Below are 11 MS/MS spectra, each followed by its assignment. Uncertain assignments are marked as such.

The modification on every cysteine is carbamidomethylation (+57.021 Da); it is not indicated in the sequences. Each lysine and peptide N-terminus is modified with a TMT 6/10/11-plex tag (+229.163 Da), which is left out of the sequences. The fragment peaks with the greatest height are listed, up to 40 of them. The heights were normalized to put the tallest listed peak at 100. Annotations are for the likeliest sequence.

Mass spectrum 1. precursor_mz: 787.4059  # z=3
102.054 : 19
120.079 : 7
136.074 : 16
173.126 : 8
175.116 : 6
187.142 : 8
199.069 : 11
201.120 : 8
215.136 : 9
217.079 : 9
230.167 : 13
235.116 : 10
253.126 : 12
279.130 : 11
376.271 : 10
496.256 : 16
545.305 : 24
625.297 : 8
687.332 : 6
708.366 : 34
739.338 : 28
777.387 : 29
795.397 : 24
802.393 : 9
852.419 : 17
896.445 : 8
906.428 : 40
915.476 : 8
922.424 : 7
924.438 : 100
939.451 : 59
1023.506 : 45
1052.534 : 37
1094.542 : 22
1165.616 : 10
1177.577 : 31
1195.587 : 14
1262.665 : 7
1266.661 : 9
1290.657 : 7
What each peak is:
253.126 y2
496.256 y4
625.297 y5
739.338 y6
852.419 y7
939.451 y8
1052.534 y9
1165.616 y10
1266.661 y11
545.305 b3
708.366 b4
795.397 b5
924.438 b6
1023.506 b7
1094.542 b8
1195.587 b9
235.116 y2-H2O
922.424 y8-NH3
777.387 b5-H2O
906.428 b6-H2O
1177.577 b9-H2O
1290.657 b10-H2O
896.445 a6
173.126 int. SI-CO
187.142 int. TL-CO
199.069 int. SE-H2O
201.120 int. SI
215.136 int. TL
217.079 int. SE
102.054 immonium E
136.074 immonium Y
230.167 tag ion
Best match: DSIYSEVATLISINESRPH [good]
Neutral mass: 2359.196 Da
Stretches of unproven order: D1-I3, S16-R17, P18-H19

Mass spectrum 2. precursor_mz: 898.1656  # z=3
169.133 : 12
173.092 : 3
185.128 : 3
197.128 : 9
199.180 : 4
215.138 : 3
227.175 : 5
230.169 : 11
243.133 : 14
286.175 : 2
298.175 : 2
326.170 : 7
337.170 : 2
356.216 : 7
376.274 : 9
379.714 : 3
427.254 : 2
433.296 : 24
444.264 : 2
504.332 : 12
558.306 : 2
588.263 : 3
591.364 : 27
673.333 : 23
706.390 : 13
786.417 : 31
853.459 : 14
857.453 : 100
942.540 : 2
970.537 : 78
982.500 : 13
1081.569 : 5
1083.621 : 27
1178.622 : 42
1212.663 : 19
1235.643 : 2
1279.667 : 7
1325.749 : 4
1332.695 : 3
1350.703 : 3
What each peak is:
376.274 y1
433.296 y2
706.390 y5
853.459 y14²⁺
230.169 tag ion
Best match: GEKDPLFLAGTHIM(ox)EGSGK isolated at M+2 [fair]
Neutral mass: 2691.475 Da (M+2 peak)

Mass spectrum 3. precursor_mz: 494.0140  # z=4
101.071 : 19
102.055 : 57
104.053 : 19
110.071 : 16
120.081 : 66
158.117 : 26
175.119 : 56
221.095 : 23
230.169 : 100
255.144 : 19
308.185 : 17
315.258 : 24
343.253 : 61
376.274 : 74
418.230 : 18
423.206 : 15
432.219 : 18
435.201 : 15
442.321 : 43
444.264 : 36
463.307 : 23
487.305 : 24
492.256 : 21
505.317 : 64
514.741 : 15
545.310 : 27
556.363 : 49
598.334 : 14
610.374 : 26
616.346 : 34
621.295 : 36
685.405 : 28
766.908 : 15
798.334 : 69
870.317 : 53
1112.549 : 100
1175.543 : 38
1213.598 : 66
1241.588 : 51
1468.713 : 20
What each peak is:
376.274 y1
505.317 y2
514.741 y6²⁺
1175.543 y7
343.253 b1
442.321 b2
556.363 b3
685.405 b4
1112.549 b7
1241.588 b8
1468.713 b10
487.305 y2-H2O
616.346 y3-NH3
308.185 y3-H2O²⁺
315.258 a1
1213.598 a8
101.071 immonium Q
102.055 immonium E
120.081 immonium F
230.169 tag ion
Best match: LVNELFEEVQEK, carrying a calcium ion in place of two protons (+37.947 Da) at an undetermined site [good]
Neutral mass: 1972.027 Da

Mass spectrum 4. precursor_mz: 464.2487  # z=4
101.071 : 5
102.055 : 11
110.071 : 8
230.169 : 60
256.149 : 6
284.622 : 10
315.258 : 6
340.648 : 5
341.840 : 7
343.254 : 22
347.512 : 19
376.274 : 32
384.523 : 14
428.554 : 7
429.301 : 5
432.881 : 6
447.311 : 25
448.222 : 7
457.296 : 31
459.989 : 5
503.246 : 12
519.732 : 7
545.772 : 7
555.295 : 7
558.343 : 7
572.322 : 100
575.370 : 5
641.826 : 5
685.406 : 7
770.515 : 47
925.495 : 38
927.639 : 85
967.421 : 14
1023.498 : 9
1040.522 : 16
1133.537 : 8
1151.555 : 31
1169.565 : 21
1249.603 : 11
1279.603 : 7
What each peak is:
376.274 y1
447.311 y2
575.370 y3
1040.522 y7
1169.565 y8
641.826 y9²⁺
343.254 b1
457.296 b2
572.322 b3
685.406 b4
967.421 b6
1279.603 b9
558.343 y3-NH3
1023.498 y7-NH3
555.295 b3-NH3
1133.537 b8-H2O
315.258 a1
429.301 a2
459.989 precursor-NH3⁴⁺
101.071 immonium Q
102.055 immonium E
230.169 tag ion
Best match: LNDLEDALQQAK + a calcium ion in place of two protons (+37.947 Da) (site open) [good]
Neutral mass: 1852.966 Da

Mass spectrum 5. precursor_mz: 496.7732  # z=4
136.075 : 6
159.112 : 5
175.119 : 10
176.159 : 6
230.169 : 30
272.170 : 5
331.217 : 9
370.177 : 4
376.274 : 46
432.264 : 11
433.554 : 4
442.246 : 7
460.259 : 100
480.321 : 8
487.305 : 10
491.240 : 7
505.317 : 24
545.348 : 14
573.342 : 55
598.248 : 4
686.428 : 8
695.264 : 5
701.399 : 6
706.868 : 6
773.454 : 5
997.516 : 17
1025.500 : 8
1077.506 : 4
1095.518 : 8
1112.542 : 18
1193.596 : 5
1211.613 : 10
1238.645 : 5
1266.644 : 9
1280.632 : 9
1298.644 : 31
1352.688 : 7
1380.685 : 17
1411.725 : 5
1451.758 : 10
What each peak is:
376.274 y1
505.317 y2
1112.542 y7
1211.613 y8
1298.644 y9
1411.725 y10
331.217 b1
460.259 b2
573.342 b3
686.428 b4
773.454 b5
1025.500 b7
1266.644 b9
1380.685 b10
487.305 y2-H2O
701.399 y4-NH3
1095.518 y7-NH3
1193.596 y8-H2O
1280.632 y9-H2O
442.246 b2-H2O
432.264 a2
545.348 a3
1238.645 a9
1352.688 a10
230.169 tag ion
Best match: TEILSVDLQNVEK with a calcium ion in place of two protons (+37.947 Da); the site is not settled [good]
Neutral mass: 1983.064 Da

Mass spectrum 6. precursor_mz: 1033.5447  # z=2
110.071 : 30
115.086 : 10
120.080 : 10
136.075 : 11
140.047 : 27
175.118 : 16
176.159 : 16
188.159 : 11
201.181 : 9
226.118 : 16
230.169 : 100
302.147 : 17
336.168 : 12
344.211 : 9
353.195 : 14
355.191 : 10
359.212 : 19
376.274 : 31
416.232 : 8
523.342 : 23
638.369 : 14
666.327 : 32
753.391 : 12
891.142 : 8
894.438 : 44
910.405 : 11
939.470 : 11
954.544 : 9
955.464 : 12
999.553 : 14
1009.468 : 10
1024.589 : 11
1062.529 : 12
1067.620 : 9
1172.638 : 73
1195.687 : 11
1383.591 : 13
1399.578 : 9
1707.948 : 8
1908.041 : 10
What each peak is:
175.118 y1
1172.638 y11
666.327 b4
894.438 b6
1062.529 b8
120.080 immonium F
230.169 tag ion
Best match: SSFDIDPAPQSIFAVSR [fair]
Neutral mass: 2065.075 Da

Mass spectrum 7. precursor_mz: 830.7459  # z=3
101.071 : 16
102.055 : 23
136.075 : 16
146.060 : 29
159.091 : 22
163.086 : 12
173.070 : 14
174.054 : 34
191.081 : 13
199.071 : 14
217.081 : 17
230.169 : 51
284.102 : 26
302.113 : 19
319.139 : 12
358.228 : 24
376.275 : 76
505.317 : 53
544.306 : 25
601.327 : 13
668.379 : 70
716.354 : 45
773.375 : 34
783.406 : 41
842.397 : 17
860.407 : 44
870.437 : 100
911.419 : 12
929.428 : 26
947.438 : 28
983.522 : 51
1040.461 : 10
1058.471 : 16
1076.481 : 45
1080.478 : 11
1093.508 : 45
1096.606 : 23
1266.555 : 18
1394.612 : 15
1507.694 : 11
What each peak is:
376.275 y1
505.317 y2
668.379 y3
783.406 y4
870.437 y5
983.522 y6
1096.606 y7
358.228 b2
544.306 b3
601.327 b4
716.354 b5
773.375 b6
860.407 b7
947.438 b8
1076.481 b9
1266.555 b10
1394.612 b11
1507.694 b12
1093.508 y17-H2O²⁺
842.397 b7-H2O
929.428 b8-H2O
1058.471 b9-H2O
199.071 int. SE-H2O
217.081 int. SE
319.139 int. W(kyn)Q
101.071 immonium Q
102.055 immonium E
136.075 immonium Y
159.091 immonium W
230.169 tag ion
Best match: GAWGDGSSEW(kyn)QLLSDYEK [good]
Neutral mass: 2489.216 Da
Stretches of unproven order: G1-A2

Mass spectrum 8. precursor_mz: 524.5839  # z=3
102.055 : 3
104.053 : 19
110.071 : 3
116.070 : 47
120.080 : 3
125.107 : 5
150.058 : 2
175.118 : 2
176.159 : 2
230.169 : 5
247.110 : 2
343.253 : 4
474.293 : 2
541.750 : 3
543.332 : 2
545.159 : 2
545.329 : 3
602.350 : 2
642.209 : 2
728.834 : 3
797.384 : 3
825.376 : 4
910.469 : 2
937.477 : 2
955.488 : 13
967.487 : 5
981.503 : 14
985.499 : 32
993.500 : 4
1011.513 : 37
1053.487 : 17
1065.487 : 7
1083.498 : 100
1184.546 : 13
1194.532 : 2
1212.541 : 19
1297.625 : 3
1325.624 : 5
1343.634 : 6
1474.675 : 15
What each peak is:
116.070 y1
247.110 y2
642.209 y5
343.253 b1
474.293 b2
545.329 b3
602.350 b4
1083.498 b8
1212.541 b9
1325.624 b10
1065.487 b8-H2O
1194.532 b9-H2O
1184.546 a9
1297.625 a10
102.055 immonium E
104.053 immonium M
230.169 tag ion
Best match: LMAGQSIDELMP + a calcium ion in place of two protons (+37.947 Da) (site open) [good]
Neutral mass: 1570.730 Da

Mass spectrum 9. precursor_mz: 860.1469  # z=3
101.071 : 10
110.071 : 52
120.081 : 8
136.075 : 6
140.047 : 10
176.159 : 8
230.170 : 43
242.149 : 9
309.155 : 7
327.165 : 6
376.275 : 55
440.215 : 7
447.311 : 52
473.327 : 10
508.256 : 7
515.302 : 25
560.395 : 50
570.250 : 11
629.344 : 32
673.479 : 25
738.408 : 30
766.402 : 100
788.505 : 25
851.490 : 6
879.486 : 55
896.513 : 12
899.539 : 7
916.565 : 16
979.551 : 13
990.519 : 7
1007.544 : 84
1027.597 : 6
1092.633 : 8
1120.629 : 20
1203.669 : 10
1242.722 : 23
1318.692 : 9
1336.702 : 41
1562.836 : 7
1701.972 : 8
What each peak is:
376.275 y1
447.311 y2
560.395 y3
673.479 y4
788.505 y5
916.565 y6
1242.722 y9
515.302 b3
629.344 b4
766.402 b5
879.486 b6
1007.544 b7
1120.629 b8
1336.702 b10
899.539 y6-NH3
1027.597 y7-NH3
990.519 b7-NH3
1203.669 b9-H2O
1318.692 b10-H2O
738.408 a5
851.490 a6
979.551 a7
1092.633 a8
242.149 int. LQ
309.155 int. PTQ-H2O
327.165 int. PTQ
570.250 int. PTQQD
101.071 immonium Q
110.071 immonium H
230.170 tag ion
Best match: LGDNHLQITDPTQQDILAK [firm]
Neutral mass: 2577.419 Da
Stretches of unproven order: L1-D3, T9-D10, P11-Q13

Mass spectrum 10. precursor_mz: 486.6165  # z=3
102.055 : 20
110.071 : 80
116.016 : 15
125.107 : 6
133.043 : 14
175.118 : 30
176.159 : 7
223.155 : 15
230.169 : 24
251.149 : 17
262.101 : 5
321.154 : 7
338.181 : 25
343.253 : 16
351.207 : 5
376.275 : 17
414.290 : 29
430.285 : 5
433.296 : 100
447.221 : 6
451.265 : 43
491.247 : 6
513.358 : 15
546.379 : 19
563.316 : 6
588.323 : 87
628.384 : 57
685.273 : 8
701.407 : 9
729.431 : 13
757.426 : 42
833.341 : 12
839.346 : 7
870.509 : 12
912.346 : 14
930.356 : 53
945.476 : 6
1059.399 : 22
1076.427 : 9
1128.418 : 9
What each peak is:
175.118 y1
338.181 y2
451.265 y3
588.323 y4
701.407 y5
351.207 y5²⁺
945.476 y7
343.253 b1
414.290 b2
513.358 b3
628.384 b4
757.426 b5
870.509 b6
321.154 y2-NH3
729.431 a5
223.155 int. LH-CO
251.149 int. LH
102.055 immonium E
110.071 immonium H
230.169 tag ion
Best match: LAVDELHIYR [firm]
Neutral mass: 1456.828 Da
Stretches of unproven order: none

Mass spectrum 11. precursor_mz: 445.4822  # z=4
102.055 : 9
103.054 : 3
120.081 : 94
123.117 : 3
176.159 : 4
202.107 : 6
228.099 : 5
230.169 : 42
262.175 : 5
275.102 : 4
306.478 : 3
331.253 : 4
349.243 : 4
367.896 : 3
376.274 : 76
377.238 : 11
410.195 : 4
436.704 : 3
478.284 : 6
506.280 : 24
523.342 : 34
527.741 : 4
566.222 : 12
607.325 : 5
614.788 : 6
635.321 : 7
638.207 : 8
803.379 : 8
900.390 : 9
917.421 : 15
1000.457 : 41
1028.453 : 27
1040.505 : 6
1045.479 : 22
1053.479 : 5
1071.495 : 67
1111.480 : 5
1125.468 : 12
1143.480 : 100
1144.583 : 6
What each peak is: none
Best match: unknown
Neutral mass: 1777.900 Da

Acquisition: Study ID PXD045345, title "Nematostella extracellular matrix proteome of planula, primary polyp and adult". The sample is from Nematostella vectensis. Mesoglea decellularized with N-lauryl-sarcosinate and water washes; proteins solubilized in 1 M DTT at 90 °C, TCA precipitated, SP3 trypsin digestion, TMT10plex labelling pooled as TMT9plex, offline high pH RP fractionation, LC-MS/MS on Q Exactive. Digestion protease: trypsin. Acquisition was done on Q Exactive.